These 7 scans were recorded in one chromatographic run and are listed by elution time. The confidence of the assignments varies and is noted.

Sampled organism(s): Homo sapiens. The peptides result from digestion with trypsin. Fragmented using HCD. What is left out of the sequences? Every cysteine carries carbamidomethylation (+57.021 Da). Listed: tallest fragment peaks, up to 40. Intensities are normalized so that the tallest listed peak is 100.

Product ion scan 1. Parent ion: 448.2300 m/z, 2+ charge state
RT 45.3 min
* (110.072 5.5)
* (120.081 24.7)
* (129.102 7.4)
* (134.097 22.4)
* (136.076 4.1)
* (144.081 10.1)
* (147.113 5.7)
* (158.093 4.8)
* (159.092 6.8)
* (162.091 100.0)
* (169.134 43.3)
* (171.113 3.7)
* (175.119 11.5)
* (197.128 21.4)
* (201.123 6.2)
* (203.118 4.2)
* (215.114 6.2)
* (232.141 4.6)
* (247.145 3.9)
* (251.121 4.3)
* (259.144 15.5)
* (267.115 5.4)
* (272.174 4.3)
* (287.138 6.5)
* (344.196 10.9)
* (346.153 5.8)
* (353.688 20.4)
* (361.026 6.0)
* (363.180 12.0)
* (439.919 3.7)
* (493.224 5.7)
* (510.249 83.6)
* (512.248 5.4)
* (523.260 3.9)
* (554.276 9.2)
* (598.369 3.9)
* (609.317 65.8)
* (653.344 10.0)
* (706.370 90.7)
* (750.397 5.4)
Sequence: (+42.01)-FPVFMGR
Confidence: 99%
Not ruled out: none found
Theoretical neutral mass: 894.4422 Da
Protein's organism: Homo sapiens
Peak labels: 120.081 -> immonium F; 158.093 -> y1-NH3; 162.091 -> a1; 169.134 -> int. PV-CO; 175.119 -> y1; 197.128 -> int. PV; 215.114 -> y2-NH3; 232.141 -> y2; 247.145 -> int. VF; 259.144 -> a2; 287.138 -> b2; 344.196 -> int. PVF; 346.153 -> y3-NH3; 353.688 -> y6^2; 363.180 -> y3; 493.224 -> y4-NH3; 510.249 -> y4; 609.317 -> y5; 706.370 -> y6

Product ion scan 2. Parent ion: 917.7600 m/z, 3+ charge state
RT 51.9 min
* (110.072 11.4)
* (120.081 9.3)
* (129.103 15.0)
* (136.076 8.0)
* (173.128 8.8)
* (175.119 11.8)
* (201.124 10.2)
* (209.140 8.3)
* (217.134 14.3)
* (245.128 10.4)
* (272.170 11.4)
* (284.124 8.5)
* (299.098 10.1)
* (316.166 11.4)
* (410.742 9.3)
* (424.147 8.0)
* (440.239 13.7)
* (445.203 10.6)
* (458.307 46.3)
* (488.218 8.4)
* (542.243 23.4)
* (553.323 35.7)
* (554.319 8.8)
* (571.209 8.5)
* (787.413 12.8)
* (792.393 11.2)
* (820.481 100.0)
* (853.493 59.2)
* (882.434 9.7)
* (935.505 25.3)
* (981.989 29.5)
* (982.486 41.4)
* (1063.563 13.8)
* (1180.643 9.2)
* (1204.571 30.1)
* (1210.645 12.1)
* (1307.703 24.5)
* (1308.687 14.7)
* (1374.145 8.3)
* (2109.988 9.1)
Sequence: DGGNPFAEPSELDN(+0.98)PFQDPAVIQHR
Confidence: 60%
Not ruled out: DGGN(+0.98)PFAEPSELDNPFQDPAVIQHR, probability 30%
The doubt is over which residue is modified.
Protein's organism: Homo sapiens
Peak labels for the first candidate: 110.072 -> immonium H; 120.081 -> immonium F; 175.119 -> y1; 217.134 -> int. PF-CO; 245.128 -> int. PF; 284.124 -> int. DPA; 316.166 -> int. PFA; 410.742 -> y7^2; 424.147 -> b5-NH3; 440.239 -> y3; 488.218 -> int. N(+0.98)PFQ; 542.243 -> int. PSELD; 553.323 -> y4; 571.209 -> b6-NH3; 820.481 -> y7; 935.505 -> y8; 982.486 -> y17^2; 1063.563 -> y9; 1204.571 -> y21^2; 1210.645 -> y10; 1307.703 -> y11

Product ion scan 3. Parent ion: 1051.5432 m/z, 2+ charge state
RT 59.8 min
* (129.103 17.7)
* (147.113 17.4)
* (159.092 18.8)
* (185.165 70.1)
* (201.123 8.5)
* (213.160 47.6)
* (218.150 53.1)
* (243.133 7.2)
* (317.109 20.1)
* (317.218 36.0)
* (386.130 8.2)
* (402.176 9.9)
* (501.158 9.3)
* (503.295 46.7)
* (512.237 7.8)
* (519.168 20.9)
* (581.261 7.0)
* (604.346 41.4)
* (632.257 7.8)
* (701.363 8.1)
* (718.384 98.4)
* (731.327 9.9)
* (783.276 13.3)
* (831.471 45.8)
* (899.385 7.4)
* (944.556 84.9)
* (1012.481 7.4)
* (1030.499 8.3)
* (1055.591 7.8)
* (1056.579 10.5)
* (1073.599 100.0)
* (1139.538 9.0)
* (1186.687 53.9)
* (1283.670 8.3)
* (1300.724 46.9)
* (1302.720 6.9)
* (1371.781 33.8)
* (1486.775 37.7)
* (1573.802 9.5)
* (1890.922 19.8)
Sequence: VLSN(+0.98)NSDANLELINTWVAK
Confidence: 70%
Not ruled out: VLSNN(+0.98)SDANLELINTWVAK, probability 30%
The doubt is over which residue is modified.
Protein's organism: Homo sapiens
Peak labels for the first candidate: 129.103 -> y1-H2O; 147.113 -> y1; 159.092 -> immonium W; 185.165 -> a2; 201.123 -> y2-NH3; 213.160 -> b2; 218.150 -> y2; 243.133 -> int. LE; 317.109 -> int. SN(+0.98)N; 317.218 -> y3; 402.176 -> int. NTW; 503.295 -> y4; 512.237 -> b5-NH3; 604.346 -> y5; 701.363 -> y6-NH3; 718.384 -> y6; 731.327 -> b7; 831.471 -> y7; 899.385 -> b9-NH3; 944.556 -> y8; 1055.591 -> y9-H2O; 1056.579 -> y9-NH3; 1073.599 -> y9; 1186.687 -> y10; 1300.724 -> y11; 1371.781 -> y12; 1486.775 -> y13; 1573.802 -> y14

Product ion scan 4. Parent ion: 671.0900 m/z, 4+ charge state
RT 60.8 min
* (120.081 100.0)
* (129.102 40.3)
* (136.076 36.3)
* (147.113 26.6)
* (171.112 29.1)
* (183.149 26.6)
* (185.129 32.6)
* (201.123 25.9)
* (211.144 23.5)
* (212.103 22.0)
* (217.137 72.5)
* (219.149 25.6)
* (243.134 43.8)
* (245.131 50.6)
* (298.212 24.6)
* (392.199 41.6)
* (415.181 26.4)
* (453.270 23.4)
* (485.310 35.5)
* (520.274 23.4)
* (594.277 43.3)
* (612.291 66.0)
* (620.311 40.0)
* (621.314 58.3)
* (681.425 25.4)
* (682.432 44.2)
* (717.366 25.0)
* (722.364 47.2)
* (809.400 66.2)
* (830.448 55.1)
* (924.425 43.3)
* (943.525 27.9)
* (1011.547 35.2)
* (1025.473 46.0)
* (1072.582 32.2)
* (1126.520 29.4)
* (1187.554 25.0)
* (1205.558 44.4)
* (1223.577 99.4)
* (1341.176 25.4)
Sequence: MLFVEPILEVSSLPTTN(+0.98)STTNSATK
Confidence: 90%
Not ruled out: none found
Theoretical neutral mass: 2680.3517 Da
Protein's organism: Homo sapiens
Peak labels: 120.081 -> immonium F; 129.102 -> y1-H2O; 147.113 -> y1; 183.149 -> int. PI-CO; 201.123 -> int. SL; 211.144 -> int. PI; 217.137 -> a2; 243.134 -> int. LE; 245.131 -> b2; 392.199 -> b3; 415.181 -> int. PTTN(+0.98); 453.270 -> int. EPIL; 520.274 -> y5; 612.291 -> y12^2; 620.311 -> b5; 621.314 -> y6; 717.366 -> b6; 722.364 -> y7; 809.400 -> y8; 830.448 -> b7; 924.425 -> y9; 943.525 -> b8; 1025.473 -> y10; 1072.582 -> b9; 1126.520 -> y11; 1205.558 -> y12-H2O; 1223.577 -> y12; 1341.176 -> precursor^2

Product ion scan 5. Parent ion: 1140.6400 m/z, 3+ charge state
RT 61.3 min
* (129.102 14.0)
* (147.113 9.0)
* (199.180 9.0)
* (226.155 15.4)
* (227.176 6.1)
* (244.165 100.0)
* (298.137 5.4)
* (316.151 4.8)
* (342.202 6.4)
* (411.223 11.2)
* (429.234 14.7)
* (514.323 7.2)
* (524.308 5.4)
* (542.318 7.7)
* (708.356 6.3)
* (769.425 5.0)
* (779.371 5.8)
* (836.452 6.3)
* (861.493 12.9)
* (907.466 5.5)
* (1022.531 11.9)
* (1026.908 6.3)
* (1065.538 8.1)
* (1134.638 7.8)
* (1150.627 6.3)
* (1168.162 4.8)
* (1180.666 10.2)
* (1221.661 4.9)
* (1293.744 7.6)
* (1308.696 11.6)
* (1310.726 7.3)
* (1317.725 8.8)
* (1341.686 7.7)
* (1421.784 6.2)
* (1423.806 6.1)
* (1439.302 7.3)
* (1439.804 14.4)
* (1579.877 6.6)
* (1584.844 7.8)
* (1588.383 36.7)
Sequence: LLDSLPSDTRLVLLNAIYLSAKWKTTFDPK at M+1
Confidence: 90%
Not ruled out: none found
Theoretical neutral mass: 3417.8912 Da
Protein's organism: Homo sapiens
Peak labels: 129.102 -> y1-H2O; 147.113 -> y1; 199.180 -> a2; 226.155 -> y2-H2O; 227.176 -> b2; 244.165 -> y2; 298.137 -> int. LDS-H2O; 316.151 -> int. LDS; 342.202 -> b3; 411.223 -> b4-H2O; 429.234 -> b4; 514.323 -> a5; 524.308 -> b5-H2O; 542.318 -> b5; 708.356 -> y6; 836.452 -> y7; 861.493 -> b16^2; 1022.531 -> y8; 1134.638 -> precursor-NH3^3; 1150.627 -> y9; 1221.661 -> y10; 1308.696 -> y11; 1310.726 -> b12; 1421.784 -> y12; 1423.806 -> b13; 1439.302 -> y25^2; 1439.804 -> y25^2 13C; 1584.844 -> y13; 1588.383 -> b28^2

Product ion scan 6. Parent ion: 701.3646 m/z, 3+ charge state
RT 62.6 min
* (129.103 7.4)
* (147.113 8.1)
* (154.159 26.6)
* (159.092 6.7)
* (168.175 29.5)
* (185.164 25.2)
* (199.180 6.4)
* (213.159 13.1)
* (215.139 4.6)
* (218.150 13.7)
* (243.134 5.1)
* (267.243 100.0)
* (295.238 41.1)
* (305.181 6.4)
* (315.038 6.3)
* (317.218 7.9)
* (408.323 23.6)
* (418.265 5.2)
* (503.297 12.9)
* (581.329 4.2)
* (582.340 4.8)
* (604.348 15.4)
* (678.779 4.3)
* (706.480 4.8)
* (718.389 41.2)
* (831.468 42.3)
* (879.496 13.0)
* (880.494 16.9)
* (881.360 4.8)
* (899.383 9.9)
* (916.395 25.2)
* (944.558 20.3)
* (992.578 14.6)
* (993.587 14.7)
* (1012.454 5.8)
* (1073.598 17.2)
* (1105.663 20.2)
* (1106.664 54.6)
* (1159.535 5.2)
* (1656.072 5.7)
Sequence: VLSN(+0.98)NSDANLELINTWVAK
Confidence: 40%
Not ruled out: VLSNN(+0.98)SDANLELINTWVAK, probability 40%; VLSNNSDAN(+0.98)LELINTWVAK, probability 15%
The doubt is over which residue is modified.
Protein's organism: Homo sapiens
Peak labels for the first candidate: 129.103 -> y1-H2O; 147.113 -> y1; 159.092 -> immonium W; 185.164 -> a2; 213.159 -> b2; 218.150 -> y2; 317.218 -> y3; 503.297 -> y4; 604.348 -> y5; 718.389 -> y6; 831.468 -> y7; 899.383 -> b9-NH3; 916.395 -> b9; 944.558 -> y8; 1012.454 -> b10-NH3; 1073.598 -> y9

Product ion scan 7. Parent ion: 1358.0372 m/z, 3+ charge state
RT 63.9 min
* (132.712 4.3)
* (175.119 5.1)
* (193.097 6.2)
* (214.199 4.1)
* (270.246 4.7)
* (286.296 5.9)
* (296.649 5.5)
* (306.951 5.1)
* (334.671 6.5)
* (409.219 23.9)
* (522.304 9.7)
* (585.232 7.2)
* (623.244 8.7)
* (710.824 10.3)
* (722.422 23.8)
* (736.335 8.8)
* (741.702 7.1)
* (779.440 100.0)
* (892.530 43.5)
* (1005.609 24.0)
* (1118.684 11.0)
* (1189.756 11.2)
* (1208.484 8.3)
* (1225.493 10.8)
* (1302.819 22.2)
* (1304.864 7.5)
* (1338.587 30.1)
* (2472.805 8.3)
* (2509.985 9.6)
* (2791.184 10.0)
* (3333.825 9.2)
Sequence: DMFTQLDMDQLLGPEWDLYLMTIIALLLGTVIAYR
Confidence: 90%
Not ruled out: none found
Theoretical neutral mass: 4071.0811 Da
Protein's organism: Homo sapiens
Peak labels: 175.119 -> y1; 409.219 -> y3; 522.304 -> y4; 623.244 -> b5; 722.422 -> y6; 736.335 -> b6; 779.440 -> y7; 892.530 -> y8; 1005.609 -> y9; 1118.684 -> y10; 1225.493 -> b10; 1302.819 -> y12; 1338.587 -> b11